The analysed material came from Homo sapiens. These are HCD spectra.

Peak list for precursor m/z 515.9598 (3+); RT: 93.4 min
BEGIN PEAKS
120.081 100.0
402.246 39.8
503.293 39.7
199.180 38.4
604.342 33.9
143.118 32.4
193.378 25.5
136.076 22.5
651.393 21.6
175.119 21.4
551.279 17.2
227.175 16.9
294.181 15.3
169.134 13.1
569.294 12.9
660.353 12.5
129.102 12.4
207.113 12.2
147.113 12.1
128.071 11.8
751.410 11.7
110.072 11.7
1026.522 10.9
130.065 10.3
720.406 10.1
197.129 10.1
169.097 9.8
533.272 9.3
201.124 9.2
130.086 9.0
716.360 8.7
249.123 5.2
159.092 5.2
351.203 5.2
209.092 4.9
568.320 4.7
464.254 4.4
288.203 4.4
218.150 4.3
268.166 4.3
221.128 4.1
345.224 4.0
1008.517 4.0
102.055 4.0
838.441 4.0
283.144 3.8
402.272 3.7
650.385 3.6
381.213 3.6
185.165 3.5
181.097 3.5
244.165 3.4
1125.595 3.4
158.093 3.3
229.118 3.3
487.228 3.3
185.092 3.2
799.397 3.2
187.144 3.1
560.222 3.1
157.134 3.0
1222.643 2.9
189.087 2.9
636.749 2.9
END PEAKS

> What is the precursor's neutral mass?
1544.858 Da, found by subtracting 1.00728 from the m/z and multiplying the difference by 3.

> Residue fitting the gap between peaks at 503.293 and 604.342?
The step is 101.049; threonine (T) has residue mass 101.048 and matches it.

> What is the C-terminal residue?
R, that is, arginine.

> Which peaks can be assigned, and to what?
175.119,y1
288.203,y2
345.224,y3
402.246,y4
503.293,y5
604.342,y6
751.410,y7
838.441,y8
1026.522,y10
1125.595,y11
1222.643,y12
660.353,y13^2+
227.175,b2
158.093,y1-NH3
1008.517,y10-H2O
199.180,a2
169.134,int. PV-CO
189.087,int. ST
197.129,int. PV
221.128,int. FT-CO
249.123,int. FT
294.181,int. PPV
381.213,int. PPVS
569.294,int. PPVSTS
120.081,imm(F)

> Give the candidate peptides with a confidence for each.
LLPPVSTSFTTGGLR
Match probability: 0.99
Runners-up: none in contention

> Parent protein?
Tenascin-X (TNXB, P22105), residues 4009 to 4023.